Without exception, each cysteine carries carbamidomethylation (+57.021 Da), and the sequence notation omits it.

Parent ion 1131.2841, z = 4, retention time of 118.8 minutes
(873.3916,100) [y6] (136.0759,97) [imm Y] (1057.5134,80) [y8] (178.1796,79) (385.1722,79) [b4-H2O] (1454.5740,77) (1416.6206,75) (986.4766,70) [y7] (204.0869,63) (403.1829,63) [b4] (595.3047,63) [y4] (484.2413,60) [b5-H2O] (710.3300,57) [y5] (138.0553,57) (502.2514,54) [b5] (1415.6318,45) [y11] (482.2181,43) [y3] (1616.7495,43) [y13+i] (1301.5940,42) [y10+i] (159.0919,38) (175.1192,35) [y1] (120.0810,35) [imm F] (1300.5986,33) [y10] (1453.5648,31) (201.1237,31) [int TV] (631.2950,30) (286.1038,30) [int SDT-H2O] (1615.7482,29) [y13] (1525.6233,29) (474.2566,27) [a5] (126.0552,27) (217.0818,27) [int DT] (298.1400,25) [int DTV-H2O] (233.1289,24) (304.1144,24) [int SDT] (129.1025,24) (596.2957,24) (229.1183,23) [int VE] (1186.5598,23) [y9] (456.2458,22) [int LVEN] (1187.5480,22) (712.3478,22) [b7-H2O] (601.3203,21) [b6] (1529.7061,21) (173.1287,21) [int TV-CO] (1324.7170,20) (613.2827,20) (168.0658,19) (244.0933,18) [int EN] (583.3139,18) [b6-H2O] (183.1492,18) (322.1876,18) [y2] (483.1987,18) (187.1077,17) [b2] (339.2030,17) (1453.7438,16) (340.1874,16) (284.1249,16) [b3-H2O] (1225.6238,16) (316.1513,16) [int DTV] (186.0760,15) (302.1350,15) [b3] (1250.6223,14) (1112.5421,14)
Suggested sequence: VSDTVVEPYN[Deamidated]ATLSVHQLVENTDETYSIDNEALYDICFR isolated at M+1 - 35%; else VSDTVVEPYNATLSVHQLVENTDETYSIDN[Deamidated]EALYDICFR isolated at M+1 - 25%; else VSDTVVEPYN[Deamidated]ATLSVHQ[Deamidated]LVENTDETYSIDNEALYDICFR - 5%; else VSDTVVEPYNATLSVHQ[Deamidated]LVEN[Deamidated]TDETYSIDNEALYDICFR - 5%
Neutral mass: 4521.107 Da (M+1 peak)

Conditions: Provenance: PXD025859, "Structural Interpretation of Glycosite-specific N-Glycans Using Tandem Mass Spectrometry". Recorded for this sample: organism: Mus musculus; material: brain; treatment: sialidase. The proteins underwent trypsin digestion. Acquisition details: instrument Orbitrap Fusion Lumos, fragmentation HCD.